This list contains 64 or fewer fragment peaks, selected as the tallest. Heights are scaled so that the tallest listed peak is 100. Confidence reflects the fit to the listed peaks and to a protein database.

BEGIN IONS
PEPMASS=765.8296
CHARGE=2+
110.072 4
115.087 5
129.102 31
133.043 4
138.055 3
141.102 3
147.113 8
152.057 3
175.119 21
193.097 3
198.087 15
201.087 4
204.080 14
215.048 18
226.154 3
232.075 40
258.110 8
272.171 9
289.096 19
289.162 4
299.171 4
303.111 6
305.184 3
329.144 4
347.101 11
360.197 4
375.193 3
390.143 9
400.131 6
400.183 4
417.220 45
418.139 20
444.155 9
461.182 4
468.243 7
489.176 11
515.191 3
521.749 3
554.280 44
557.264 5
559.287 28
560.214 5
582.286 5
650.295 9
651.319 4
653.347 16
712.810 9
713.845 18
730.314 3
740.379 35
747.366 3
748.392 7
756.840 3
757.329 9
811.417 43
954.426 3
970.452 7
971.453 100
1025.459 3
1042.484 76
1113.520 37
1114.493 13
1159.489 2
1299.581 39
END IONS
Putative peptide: AC(cam)GEAAC(cam)ASVHGANR - 99%
Modifications: carbamidomethylation on C2 and carbamidomethylation on C7 | Chemical formula: C58H95N23O22S2 | Calculated mass: 1529.6463 Da | Intensity explained: 73% | Bonds covered: 14 of 14 | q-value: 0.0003 | Protein: Succinate dehydrogenase [ubiquinone] flavoprotein subunit, mitochondrial (Sdha, Q8K2B3) | Position in protein: 437-451 | Taxon: Mus musculus | Measured neutral mass: 1529.645 Da | Termini: one end was not made by the enzyme
Explained peaks:
110.072,imm H
133.043,imm C(cam)
175.119,y_1
201.087,EA internal
204.080,a_2
232.075,b_2
258.110,GEA internal
289.096,b_3
289.162,y_2
303.111,AAC(cam) internal
329.144,GEAA internal
347.101,C(cam)GE internal
360.197,y_3
390.143,a_4
400.131,b_4-H2O
417.220,y_4
418.139,b_4
461.182,a_5
489.176,b_5
521.749,y_10++
554.280,y_5
557.264,y_11++
560.214,b_6
650.295,y_13++
653.347,y_6
730.314,y_14++
740.379,y_7
811.417,y_8
954.426,y_9-NH3
971.453,y_9
1025.459,y_10-NH3
1042.484,y_10
1113.520,y_11
1299.581,y_13

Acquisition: The sample analysed here came from Mus musculus. Experimental condition: strain: NOD; material: pancreatic islets. Digest: trypsin. MS used: timsTOF. Fragment m/z values are singly charged equivalents where a charge could be assigned, and as recorded otherwise.